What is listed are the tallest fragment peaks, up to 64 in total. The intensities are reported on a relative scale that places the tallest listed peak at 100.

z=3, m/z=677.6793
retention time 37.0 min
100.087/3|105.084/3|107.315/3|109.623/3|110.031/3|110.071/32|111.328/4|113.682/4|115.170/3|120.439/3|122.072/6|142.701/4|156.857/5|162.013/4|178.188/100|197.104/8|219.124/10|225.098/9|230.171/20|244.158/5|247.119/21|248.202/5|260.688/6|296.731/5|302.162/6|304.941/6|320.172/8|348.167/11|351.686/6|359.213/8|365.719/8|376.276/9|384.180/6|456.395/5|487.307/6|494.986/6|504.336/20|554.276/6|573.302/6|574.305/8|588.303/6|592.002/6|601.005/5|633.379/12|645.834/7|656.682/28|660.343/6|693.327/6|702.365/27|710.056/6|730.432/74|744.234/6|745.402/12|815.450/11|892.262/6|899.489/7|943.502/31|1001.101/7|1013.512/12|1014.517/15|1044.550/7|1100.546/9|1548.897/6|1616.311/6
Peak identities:
ion	m/z
y1	376.28
y2	504.34
y3	633.38
y4	730.43
y4²⁺	365.72
b1	359.21
b3	574.31
b4	702.37
b5	815.45
y2-NH3	487.31
y2-NH3²⁺	244.16
b7-CH4SO	1013.51
b8-CH4SO	1100.55
immonium H	110.07
intact tag	230.17
Assignment: [TMT6plex]-ESQQLM[Oxidation]DSHPEQK[TMT6plex] (confidence 0.99)
Mods: a TMT 6/10/11-plex tag on the N-terminus, oxidation on M6 and a TMT 6/10/11-plex tag on K13
Chemical formula: C79[13C]8H141N21[15N]2O30S
Theoretical neutral mass: 2030.0144 Da
Share of listed intensity explained: 36%
Bond coverage: 8 of 12
Protein: Spectrin beta chain, erythrocytic (SPTB, P11277)
Location: 1017-1029

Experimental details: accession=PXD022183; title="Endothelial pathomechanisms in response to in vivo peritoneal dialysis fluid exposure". organism=Homo sapiens. Digestion: trypsin. Mass spectrometer: Q Exactive. Fragmentation method: HCD.